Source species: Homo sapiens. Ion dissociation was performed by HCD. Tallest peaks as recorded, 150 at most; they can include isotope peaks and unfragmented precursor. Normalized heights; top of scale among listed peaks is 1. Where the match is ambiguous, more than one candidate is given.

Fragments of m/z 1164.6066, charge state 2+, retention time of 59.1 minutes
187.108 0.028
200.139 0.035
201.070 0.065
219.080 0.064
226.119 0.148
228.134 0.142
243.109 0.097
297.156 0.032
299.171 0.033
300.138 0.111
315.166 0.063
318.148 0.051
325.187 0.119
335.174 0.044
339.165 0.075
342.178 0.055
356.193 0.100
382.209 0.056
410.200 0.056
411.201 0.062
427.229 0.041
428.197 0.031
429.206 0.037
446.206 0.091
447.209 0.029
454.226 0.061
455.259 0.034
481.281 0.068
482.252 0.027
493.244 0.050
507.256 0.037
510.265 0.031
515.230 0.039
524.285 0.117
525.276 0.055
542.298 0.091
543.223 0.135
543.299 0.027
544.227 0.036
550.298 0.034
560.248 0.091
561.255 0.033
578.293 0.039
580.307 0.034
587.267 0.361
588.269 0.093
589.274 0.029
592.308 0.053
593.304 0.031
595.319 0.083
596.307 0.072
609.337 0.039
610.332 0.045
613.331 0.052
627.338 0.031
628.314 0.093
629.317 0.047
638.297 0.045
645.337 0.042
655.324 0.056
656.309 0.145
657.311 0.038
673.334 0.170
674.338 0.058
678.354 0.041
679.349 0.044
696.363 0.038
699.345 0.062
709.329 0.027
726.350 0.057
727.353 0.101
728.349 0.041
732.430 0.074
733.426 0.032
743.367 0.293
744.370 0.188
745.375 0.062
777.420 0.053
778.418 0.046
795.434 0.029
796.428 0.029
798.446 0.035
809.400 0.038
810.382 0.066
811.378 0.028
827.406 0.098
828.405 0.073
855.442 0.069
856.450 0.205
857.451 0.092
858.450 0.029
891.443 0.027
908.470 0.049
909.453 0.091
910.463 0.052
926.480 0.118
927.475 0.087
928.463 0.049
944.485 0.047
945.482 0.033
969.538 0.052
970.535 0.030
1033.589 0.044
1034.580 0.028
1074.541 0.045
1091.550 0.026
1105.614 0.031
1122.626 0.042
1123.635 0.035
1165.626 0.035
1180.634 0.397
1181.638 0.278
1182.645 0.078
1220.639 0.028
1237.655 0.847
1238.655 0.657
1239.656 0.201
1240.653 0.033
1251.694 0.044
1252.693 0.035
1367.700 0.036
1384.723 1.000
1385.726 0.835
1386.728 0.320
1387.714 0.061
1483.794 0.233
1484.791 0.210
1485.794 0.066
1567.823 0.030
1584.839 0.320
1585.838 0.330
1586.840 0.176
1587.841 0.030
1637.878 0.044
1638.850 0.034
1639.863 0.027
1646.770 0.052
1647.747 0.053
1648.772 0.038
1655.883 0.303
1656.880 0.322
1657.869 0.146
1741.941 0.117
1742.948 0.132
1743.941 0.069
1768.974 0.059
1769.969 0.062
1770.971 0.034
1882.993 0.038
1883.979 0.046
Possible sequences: {"MSVQNLATVFGPNILRPQVED": "99%"}
Theoretical neutral mass: 2327.1944 Da; Precursor mass error: +1.8 ppm; Intensity explained: 78%; Bond coverage: 14 of 20; Protein: Rho GTPase-activating protein 22 (ARHGAP22, Q7Z5H3); Protein's organism: Homo sapiens; Stretches of unproven order: M1-S2, P12-N13, P17-D21
What each peak is:
* 1384.723 = y12
* 1237.655 = y11
* 1385.726 = y12 isotope
* 1238.655 = y11 isotope
* 1180.634 = y10
* 587.267 = y5
* 1585.838 = y14 isotope
* 1656.880 = y15 isotope
* 1584.839 = y14
* 1386.728 = y12 2nd isotope
* 1655.883 = y15
* 743.367 = y6
* 1181.638 = y10 isotope
* 1483.794 = y13
* 1484.791 = y13 isotope
* 856.450 = y7
* 1239.656 = y11 2nd isotope
* 744.370 = y6 isotope
* 1586.840 = y14 2nd isotope
* 673.334 = b6
* 226.119 = int(PQ)
* 656.309 = b6-NH3
* 228.134 = int(VQ)
* 543.223 = b5-NH3
* 1742.948 = b16 isotope
* 325.187 = int(PNI)
* 926.480 = b9-H2O
* 1741.941 = b16
* 300.138 = b3-H2O
* 727.353 = b7-NH3
* 356.193 = int(QNL)
* 827.406 = b8-H2O
* 243.109 = int(QN)
* 588.269 = y5 isotope
* 857.451 = y7 isotope
* 446.206 = b4
* 560.248 = b5
* 927.475 = b9-H2O isotope
* 1182.645 = y10 2nd isotope
* 828.405 = b8-H2O isotope
* 1743.941 = b16 2nd isotope
* 1485.794 = y13 2nd isotope
* 201.070 = b2-H2O
* 219.080 = b2
* 315.166 = int(SVQ)
* 745.375 = y6 2nd isotope
* 1769.969 = y16 isotope
* 1768.974 = y16
* 674.338 = b6 isotope
* 655.324 = b6-H2O
* 382.209 = int(GPNI)
* 342.178 = int(VQN)
* 969.538 = y8
* 318.148 = b3
* 944.485 = b9
* 1074.541 = b10-NH3
* 610.332 = y11-H2O++
* 1637.878 = y15-H2O
* 645.337 = a6
* 427.229 = int(QNLA)
* 1882.993 = y17
* 657.311 = b6-NH3 isotope
* 544.227 = b5-NH3 isotope
* 1367.700 = y12-NH3
* 200.139 = int(VQ-CO)
* 455.259 = int(VQNL)
* 1638.850 = y15-NH3
* 1770.971 = y16 2nd isotope
* 1240.653 = y11 3rd isotope
* 561.255 = b5 isotope
* 299.171 = int(NLA)
* 945.482 = b9 isotope
* 297.156 = int(SVQ-H2O)
* 428.197 = b4-H2O
* 1587.841 = y14 3rd isotope
* 1567.823 = b15-H2O
* 970.535 = y8 isotope
* 858.450 = y7 2nd isotope
* 447.209 = b4 isotope
* 589.274 = y5 2nd isotope
* 1220.639 = y11-NH3
* 187.108 = int(SV)
* 1639.863 = y15-NH3 isotope
* 1091.550 = b10